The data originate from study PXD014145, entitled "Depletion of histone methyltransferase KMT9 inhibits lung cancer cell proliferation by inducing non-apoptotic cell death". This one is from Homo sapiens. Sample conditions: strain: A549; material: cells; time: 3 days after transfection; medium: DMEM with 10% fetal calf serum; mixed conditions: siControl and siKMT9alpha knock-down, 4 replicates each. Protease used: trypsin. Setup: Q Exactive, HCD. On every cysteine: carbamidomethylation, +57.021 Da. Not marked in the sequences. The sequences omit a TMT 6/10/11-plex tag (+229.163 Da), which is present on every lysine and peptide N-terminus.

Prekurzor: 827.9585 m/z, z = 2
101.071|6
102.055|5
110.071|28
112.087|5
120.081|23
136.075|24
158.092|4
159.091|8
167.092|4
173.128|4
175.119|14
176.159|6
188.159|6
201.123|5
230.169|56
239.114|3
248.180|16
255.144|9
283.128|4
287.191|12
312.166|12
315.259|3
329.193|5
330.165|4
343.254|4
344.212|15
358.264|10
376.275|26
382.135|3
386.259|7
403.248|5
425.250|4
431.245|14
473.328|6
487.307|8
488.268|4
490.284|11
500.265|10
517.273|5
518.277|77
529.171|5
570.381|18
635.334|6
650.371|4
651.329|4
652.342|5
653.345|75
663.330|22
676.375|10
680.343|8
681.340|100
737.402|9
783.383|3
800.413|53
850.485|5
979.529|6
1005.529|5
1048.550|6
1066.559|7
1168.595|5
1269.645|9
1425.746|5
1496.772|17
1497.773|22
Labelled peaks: 175.119 y1; 329.193 y3; 676.375 y6; 1005.529 y9; 1168.595 y10; 1269.645 y11; 287.191 b1; 386.259 b2; 487.307 b3; 650.371 b4; 737.402 b5; 850.485 b6; 979.529 b7; 1066.559 b8; 158.092 y1-17; 255.144 y2-17; 312.166 y3-17; 425.250 y4-17; 1048.550 b8-18; 358.264 a2; 330.165 internal SLE; 102.055 immonium E; 112.087 immonium R-17; 120.081 immonium F; 136.075 immonium Y; 230.169 whole tag
Call: GVTYSLESFLGPR (0.90)
Modifications: only the fixed ones | Calculated mass: 1653.8929 Da | Matched intensity: 30% | Cleavages seen: 10 of 12 | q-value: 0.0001 | Protein: Phosphatidylserine decarboxylase proenzyme, mitochondrial (PISD, Q9UG56) | Position in protein: 210-222 | Measured neutral mass: 1653.902 Da | Residues the ladder does not order: F9-L10, G11-P12